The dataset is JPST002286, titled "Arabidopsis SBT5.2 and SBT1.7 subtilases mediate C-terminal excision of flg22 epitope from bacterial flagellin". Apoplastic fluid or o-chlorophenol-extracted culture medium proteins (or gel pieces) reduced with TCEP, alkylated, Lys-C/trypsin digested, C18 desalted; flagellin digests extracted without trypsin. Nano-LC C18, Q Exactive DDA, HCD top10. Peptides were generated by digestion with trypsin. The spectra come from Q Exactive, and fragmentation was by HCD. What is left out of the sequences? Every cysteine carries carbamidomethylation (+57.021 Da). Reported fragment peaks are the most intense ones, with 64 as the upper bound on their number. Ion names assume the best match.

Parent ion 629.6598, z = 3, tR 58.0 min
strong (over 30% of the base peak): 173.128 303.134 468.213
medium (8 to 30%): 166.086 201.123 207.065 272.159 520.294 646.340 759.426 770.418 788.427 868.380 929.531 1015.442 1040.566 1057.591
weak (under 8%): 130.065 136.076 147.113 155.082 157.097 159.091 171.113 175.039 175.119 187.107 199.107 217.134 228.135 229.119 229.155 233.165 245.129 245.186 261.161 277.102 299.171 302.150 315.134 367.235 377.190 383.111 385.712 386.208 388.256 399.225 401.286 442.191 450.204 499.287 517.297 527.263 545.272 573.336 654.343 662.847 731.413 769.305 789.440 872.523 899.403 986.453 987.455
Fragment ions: 175.12 [y1]; 401.29 [y3]; 573.34 [y5]; 788.43 [y8]; 157.10 [b2]; 545.27 [b6]; 986.45 [b10]; 499.29 [y4-NH3]; 770.42 [y8-H2O]; 385.71 [y8-H2O^2]; 386.21 [y8-NH3^2]; 662.85 [y13-H2O^2]; 527.26 [b6-H2O]
Best hit: VGSGPFPTENLGTGGDLLR
P(correct): 0.90
Modifications: none | Error: +2.2 ppm | Matched intensity: 15% | Bond coverage: 7 of 18
Likely also present: TVQGLIEELQK (2+, m/z 629.35): 147.11 [y1]; 201.12 [b2]; 388.26 [y3]; 517.30 [y4]; 646.34 [y5]; 759.43 [y6]; 929.53 [y8]; 1057.59 [y9]